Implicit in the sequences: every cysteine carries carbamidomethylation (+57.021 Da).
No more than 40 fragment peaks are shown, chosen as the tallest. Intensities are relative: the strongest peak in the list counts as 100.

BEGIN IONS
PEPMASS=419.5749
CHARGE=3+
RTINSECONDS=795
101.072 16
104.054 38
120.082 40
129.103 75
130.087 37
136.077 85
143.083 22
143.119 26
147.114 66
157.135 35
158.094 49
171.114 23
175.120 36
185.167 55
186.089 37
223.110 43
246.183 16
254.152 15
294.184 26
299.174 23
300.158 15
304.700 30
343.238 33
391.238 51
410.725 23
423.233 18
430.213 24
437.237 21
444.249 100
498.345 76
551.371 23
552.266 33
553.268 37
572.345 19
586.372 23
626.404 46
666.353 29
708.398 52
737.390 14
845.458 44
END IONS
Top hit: INAISWKPAEK
Chance of being right: 0.99
Modifications: none; Formula: C58H93N15O16; Mass error: +8.3 ppm; Explained intensity: 26%; Bond coverage: 5 of 10; Protein match: Actin-interacting protein 1 (AIP1, P46680); Protein's organism: Saccharomyces cerevisiae; Measured neutral mass: 1255.703 Da; Order not fixed by the main ion series: I1-A3, S5-W6, P8-E10
Ion assignments: y1 (147.114); y4 (444.249); y5 (572.345); y7 (845.458); y7 2+ (423.233); b3 (299.174); y1-H2O (129.103); y1-NH3 (130.087)

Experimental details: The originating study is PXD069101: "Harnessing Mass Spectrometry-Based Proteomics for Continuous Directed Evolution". Organism: Saccharomyces cerevisiae. Sample details: method: nano C18 LC, Orbitrap Fusion DDA, label-free. Proteins were proteolysed with trypsin. Ion dissociation was performed by HCD.